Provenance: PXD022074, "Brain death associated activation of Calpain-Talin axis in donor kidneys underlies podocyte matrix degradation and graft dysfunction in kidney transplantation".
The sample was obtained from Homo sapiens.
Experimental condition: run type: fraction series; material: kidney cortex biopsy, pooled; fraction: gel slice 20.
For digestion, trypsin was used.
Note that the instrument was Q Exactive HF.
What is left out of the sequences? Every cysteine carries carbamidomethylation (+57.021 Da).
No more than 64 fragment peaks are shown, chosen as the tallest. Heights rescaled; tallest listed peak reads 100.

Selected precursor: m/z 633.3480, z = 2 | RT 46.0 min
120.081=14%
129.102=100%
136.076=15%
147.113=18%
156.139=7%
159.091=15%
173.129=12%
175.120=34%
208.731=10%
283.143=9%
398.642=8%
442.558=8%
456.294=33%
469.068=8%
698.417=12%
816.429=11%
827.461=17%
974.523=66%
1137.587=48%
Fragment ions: y1 (175.120), y4 (456.294), y6 (698.417), y7 (827.461), y8 (974.523), y9 (1137.587), imm. F (120.081), imm. Y (136.076)
Rank 1: KYFELEPLAR
Estimated confidence: almost certain, 99%
PTMs: none; Bond coverage: 6 of 9; Source protein: ADP-ribosylation factor-like protein 15 (ARL15, Q9NXU5); Organism: Homo sapiens; Order not shown by the fragments: L5-E6, P7-A9